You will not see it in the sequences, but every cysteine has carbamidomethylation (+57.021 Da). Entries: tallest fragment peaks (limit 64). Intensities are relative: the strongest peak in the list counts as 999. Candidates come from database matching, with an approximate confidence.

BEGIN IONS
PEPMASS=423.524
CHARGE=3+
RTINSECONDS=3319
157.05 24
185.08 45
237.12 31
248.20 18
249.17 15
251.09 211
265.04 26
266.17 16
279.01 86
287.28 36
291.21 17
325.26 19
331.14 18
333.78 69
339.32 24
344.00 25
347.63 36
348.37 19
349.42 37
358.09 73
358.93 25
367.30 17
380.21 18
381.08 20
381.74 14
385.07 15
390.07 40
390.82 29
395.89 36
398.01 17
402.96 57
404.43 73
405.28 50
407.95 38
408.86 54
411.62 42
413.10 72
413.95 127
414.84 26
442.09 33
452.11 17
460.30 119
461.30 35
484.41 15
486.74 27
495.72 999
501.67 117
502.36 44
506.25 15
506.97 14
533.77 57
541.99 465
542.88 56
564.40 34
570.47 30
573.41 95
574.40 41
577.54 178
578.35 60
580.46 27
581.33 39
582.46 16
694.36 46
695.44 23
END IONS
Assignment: DYFGAHTYER(+10) (confidence 95%)
Formula: C51[13C]6H75N11[15N]4O18; Theoretical neutral mass: 1267.5497 Da; Bond coverage: 3 of 9; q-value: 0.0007; From protein: 6-phosphogluconate dehydrogenase, decarboxylating (gnd, Q931R3); Location: 445-454
Peaks accounted for: 185.08 y1 | 495.72 y8++ | 577.54 y9++ | 279.01 b2 | 460.30 y3-NH3 | 251.09 a2 | 461.30 y3-NH3 M+1

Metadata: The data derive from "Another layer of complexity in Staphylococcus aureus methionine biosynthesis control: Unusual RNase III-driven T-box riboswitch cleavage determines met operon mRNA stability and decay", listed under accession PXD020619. Source species: Staphylococcus aureus subsp. aureus str. Newman. The digestion used trypsin. The data were collected using CID fragmentation. Fragment tolerance: 0.5 m/z.